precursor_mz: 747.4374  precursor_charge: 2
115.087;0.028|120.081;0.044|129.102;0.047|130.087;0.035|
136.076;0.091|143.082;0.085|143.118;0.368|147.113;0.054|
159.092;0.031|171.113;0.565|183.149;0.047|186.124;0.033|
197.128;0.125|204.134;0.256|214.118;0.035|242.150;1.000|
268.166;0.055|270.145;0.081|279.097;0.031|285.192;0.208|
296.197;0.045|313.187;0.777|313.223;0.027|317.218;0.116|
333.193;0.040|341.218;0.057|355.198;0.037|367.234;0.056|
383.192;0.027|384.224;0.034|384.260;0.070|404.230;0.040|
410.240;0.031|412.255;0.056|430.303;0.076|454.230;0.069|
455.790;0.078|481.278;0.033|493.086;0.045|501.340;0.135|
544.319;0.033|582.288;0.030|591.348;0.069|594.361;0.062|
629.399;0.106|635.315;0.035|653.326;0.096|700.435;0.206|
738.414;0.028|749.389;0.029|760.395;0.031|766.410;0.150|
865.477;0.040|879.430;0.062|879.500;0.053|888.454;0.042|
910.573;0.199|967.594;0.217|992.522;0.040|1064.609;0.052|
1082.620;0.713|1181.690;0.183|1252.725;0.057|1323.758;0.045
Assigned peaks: y1 +K = 147.113, y2 +G = 204.134, y3 +L = 317.218, y4 +I = 430.303, y5 +A = 501.340, y6 +Q = 629.399, y7 +A = 700.435, y9 +PI = 910.573, y9^2 = 455.790, y10 +G = 967.594, y11 +N[Deamidated] = 1082.620, y12 +V = 1181.690, y12^2 = 591.348, y13 +A = 1252.725, y14 +A = 1323.758, b2 +AV = 171.113, b3 +A = 242.150, b4 +A = 313.187, b5 +V = 412.255, b10 = 865.477, y1-18 = 129.102, y1-17 = 130.087, y2-18 = 186.124, a2 = 143.118, a4 = 285.192, a5 = 384.260, internal-AA-28 = 115.087, internal-AA = 143.082, internal-GPI = 268.166, internal-VAAV = 341.218, internal-N[Deamidated]GPI = 383.192, internal-IAQA = 384.224, internal-PIAQ = 410.240, internal-PIAQA = 481.278, internal-PIAQAI = 594.361
Best candidate: AVAAVN[Deamidated]GPIAQAILGK
Estimated probability: 0.99
Formula: C67H116N18O20; Calculated monoisotopic mass: 1492.8613 Da; Error: -0.7 ppm; Explained intensity: 80%; Bonds covered: 13 of 15; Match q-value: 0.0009

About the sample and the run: Proteins were digested with trypsin. Instrument: Q Exactive HF, HCD.